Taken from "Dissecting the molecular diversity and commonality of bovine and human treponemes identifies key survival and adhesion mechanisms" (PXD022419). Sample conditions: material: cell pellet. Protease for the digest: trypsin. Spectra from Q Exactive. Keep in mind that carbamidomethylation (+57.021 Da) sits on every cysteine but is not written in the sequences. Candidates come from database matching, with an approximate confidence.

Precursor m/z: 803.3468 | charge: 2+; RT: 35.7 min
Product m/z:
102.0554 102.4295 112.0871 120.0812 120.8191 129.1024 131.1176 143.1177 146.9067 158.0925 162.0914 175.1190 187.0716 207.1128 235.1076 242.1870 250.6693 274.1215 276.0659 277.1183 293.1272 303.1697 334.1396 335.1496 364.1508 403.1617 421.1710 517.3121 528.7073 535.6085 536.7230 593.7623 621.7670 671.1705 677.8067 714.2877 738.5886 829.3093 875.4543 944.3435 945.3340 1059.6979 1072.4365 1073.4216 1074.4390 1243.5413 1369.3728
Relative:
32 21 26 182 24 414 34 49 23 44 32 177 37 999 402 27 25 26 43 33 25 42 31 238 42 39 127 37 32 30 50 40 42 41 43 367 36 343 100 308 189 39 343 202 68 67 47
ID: SFEGIKDDSYECR - 0.99
Mods: only the fixed ones
Formula: C67H100N18O26S
Calculated monoisotopic mass: 1604.6777 Da
Precursor error: +0.8 ppm
Share of listed intensity explained: 68%
Backbone bonds with an ion: 9 of 12
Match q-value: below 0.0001
Precursor neutral mass: 1604.679 Da
Stretches of unproven order: S1-F2, S9-E11
Peaks accounted for: {"207.1128": "a2", "235.1076": "b2", "714.2877": "y5", "829.3093": "y6", "1072.4365": "y8", "944.3435": "y7", "335.1496": "y2", "120.0812": "imm F", "175.1190": "y1", "421.1710": "b4", "536.7230": "y8++", "158.0925": "y1-NH3", "364.1508": "b3", "403.1617": "b4-H2O", "187.0716": "int EG", "277.1183": "int FE", "102.0554": "imm E", "334.1396": "int FEG", "242.1870": "int IK", "112.0871": "imm R-NH3"}